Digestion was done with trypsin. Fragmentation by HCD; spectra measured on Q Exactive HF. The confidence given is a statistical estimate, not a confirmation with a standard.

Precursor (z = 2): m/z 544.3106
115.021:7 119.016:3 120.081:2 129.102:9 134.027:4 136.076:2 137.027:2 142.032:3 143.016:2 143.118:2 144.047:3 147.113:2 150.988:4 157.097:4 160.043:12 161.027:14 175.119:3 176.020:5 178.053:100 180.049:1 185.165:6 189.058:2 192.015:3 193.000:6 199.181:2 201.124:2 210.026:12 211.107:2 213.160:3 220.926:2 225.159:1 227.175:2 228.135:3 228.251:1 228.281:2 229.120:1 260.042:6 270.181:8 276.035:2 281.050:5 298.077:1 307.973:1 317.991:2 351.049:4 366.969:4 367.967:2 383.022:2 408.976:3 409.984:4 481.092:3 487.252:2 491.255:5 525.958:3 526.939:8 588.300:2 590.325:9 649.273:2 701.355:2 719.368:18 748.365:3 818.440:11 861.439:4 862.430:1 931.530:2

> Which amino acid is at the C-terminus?
Arginine, symbol R.

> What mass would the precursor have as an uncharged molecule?
M = (m/z − 1.00728) × 2 = 1086.607 Da.

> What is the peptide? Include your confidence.
1. GVLVEVTQSR (firm, 99%)

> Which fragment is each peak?
- y1, 175.119
- y4, 491.255
- y5, 590.325
- y6, 719.368
- y7, 818.440
- b2, 157.097
- b3, 270.181
- y6-H2O, 701.355
- a2, 129.102

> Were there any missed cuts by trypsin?
None were missed.

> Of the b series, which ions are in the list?
b2 and b3.

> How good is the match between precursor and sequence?
The theoretical value, m/z 544.3089, yields a relative error of +3.1 ppm.

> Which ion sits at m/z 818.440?
At m/z 818.440: y7, corresponding to the last 7 residues (VEVTQSR), charge 1+.